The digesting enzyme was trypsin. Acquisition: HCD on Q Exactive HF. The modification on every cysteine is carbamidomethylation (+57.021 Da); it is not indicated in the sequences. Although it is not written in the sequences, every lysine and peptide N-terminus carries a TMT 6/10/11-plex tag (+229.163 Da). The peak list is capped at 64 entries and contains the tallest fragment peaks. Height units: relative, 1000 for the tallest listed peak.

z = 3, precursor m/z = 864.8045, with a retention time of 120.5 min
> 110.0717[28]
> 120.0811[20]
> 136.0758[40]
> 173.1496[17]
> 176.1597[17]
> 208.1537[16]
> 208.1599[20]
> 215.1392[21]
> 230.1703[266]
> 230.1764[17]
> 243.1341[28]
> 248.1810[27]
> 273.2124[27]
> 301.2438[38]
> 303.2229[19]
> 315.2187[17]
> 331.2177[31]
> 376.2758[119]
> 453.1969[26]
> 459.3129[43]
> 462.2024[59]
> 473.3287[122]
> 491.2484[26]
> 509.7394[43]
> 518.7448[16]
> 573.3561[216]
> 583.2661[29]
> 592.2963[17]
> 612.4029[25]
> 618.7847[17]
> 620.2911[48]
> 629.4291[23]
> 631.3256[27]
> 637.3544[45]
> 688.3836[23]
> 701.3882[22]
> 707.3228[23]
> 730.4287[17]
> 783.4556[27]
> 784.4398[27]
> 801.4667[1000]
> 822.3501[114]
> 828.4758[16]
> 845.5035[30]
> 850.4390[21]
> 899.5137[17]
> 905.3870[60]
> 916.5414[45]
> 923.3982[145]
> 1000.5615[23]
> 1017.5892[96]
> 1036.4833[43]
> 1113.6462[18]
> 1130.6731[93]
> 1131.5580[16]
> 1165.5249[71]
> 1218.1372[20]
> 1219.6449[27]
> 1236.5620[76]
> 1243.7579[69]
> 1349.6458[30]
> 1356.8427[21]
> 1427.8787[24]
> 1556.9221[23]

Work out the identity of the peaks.
230.17 tag ion
303.22 a1
315.22 y3(2+)
331.22 b1
376.28 y1
473.33 y2
491.25 b2
592.30 a3
612.40 y3-NH3
620.29 b3
629.43 y3
701.39 y17(3+)
707.32 b4
822.35 b5
828.48 y5-NH3
845.50 y5
899.51 y6-NH3
905.39 b6-H2O
916.54 y6
923.40 b6
1000.56 y7-NH3
1017.59 y7
1036.48 b7
1113.65 y8-NH3
1130.67 y8
1165.52 b8
1236.56 b9
1243.76 y9
1349.65 b10
1356.84 y10
1427.88 y11
1556.92 y12

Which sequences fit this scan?
TCESDTLEALLLTASERPK (confident, 99%)